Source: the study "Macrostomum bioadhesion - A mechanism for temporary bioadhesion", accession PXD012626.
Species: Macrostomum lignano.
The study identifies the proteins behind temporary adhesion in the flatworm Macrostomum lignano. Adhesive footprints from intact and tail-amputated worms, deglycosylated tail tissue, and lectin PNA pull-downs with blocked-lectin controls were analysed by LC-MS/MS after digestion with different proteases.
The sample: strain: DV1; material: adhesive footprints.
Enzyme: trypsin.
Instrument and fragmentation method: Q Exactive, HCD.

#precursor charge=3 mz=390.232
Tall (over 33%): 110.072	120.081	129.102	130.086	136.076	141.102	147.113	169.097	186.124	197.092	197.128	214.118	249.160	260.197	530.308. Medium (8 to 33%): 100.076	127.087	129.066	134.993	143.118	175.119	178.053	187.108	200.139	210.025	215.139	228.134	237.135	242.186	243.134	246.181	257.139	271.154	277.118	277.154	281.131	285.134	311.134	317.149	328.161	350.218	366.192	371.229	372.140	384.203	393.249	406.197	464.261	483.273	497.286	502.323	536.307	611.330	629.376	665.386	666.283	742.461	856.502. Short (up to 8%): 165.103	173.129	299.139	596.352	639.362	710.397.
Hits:
1. VNVNIVHFVK [confident]
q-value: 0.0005 | Neutral mass: 1167.674 Da | Stretches of unproven order: V1-N2
Explained peaks: 110.072 = immonium H; 120.081 = immonium F; 129.102 = y1-H2O; 130.086 = y1-NH3; 147.113 = y1; 186.124 = a2; 197.092 = b2-NH3; 197.128 = y3(2+); 214.118 = b2; 246.181 = y2; 328.161 = internal NVN; 350.218 = internal IVH; 384.203 = internal VHF; 393.249 = y3; 464.261 = internal NIVH; 483.273 = internal VHFV; 497.286 = internal IVHF; 530.308 = y4; 629.376 = y5; 742.461 = y6; 856.502 = y7